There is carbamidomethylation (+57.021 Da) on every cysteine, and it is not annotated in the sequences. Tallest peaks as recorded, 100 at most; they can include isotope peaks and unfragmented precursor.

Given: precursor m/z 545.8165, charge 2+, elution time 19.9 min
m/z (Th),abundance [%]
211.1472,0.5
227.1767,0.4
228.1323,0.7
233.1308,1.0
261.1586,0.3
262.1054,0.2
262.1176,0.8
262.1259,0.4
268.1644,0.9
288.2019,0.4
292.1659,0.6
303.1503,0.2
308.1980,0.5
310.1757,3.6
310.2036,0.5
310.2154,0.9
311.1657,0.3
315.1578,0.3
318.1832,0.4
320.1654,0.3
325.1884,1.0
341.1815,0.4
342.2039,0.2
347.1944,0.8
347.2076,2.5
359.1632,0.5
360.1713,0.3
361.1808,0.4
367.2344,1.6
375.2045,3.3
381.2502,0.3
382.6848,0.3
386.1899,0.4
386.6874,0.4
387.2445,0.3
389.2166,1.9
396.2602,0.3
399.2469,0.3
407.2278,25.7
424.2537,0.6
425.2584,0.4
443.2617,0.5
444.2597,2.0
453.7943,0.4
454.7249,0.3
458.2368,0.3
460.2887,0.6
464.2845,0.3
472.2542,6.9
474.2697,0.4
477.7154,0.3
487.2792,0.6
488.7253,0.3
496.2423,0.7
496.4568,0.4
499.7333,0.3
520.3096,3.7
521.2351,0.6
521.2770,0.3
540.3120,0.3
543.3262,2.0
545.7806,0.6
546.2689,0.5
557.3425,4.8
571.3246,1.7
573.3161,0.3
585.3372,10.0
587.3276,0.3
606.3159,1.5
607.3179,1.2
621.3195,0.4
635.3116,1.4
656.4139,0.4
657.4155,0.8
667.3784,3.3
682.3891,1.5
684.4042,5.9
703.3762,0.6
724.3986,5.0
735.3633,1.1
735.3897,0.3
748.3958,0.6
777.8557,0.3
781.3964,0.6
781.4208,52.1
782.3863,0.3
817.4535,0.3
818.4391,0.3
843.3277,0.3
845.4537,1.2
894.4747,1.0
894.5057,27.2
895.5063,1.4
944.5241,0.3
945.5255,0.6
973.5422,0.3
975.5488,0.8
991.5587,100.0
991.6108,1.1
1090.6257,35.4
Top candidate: VPIGGFLPYK
Conf.: secure, 99%
Mods: none
Intensity explained: 87%
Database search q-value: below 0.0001
From protein: Peptidase M23 (Amuc_0391, B2UNB8)
Observed mass: 1089.618 Da
Residues the ladder does not order: none
Explained peaks: internal-IGG (228.1323) | internal-FL (261.1586) | internal-GGF (262.1176) | internal-PIG (268.1644) | y2-H2O (292.1659) | y2 (310.1757) | b3 (310.2154) | internal-PIGG (325.1884) | b4 (367.2344) | internal-IGGF (375.2045) | y3-H2O (389.2166) | a5 (396.2602) | y3 (407.2278) | b5 (424.2537) | internal-PIGGF (472.2542) | y4 (520.3096) | internal-FLPY (521.2770) | a6 (543.3262) | b6 (571.3246) | internal-PIGGFL (585.3372) | a7 (656.4139) | y5 (667.3784) | b7 (684.4042) | y6 (724.3986) | y7 (781.4208) | y8 (894.5057) | y8 iso1 (895.5063) | b9 (944.5241) | y9 (991.5587) | precursor (1090.6257)

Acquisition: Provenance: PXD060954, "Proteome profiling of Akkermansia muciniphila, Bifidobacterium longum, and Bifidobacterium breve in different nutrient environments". The sample was prepared from Akkermansia muciniphila ATCC BAA-835. Sample details: strain: ATCC BAA-835; treatment: monoculture; medium: BHI base medium; material: cell pellet; time: 24 h. The peptides result from digestion with trypsin. Which instrument? timsTOF Pro.